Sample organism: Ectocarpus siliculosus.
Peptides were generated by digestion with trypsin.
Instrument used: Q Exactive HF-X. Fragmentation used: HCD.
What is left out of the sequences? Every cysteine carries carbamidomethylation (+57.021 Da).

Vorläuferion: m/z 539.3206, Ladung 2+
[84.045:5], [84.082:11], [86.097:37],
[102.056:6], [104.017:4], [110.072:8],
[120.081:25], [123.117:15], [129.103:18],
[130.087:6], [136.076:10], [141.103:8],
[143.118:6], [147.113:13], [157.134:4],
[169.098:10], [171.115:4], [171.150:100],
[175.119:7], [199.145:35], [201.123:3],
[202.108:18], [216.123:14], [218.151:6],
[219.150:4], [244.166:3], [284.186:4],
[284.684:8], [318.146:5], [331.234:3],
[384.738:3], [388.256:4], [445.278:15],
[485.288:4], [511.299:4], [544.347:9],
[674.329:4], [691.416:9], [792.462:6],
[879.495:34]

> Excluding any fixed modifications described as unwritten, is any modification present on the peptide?
The answer is no.

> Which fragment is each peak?
y_1 +K 147.113 | y_2 +A 218.151 | y_3 +L 331.234 | y_4 +G 388.256 | y_5 +G 445.278 | y_6 +V 544.347 | y_7 +F 691.416 | y_8 +T 792.462 | y_9 +S 879.495 | b_2 +VV 199.145 | y_1-H2O 129.103 | y_1-NH3 130.087 | y_2-NH3 201.123 | a_2 171.150 | internal-GL-CO 143.118 | internal-GL 171.115 | K-NH3 immonium 84.082 | L/I immonium 86.097 | F immonium 120.081

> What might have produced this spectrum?
* VVSTFVGGLAK, 0.99

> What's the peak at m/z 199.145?
The m/z 199.145 peak is b_2, meaning the first 2 residues (VV), charge 1+.

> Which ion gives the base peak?
m/z 171.150 corresponds to a_2, i.e. the first 2 residues (VV), charge 1+, minus CO.

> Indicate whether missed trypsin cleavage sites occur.
No missed sites.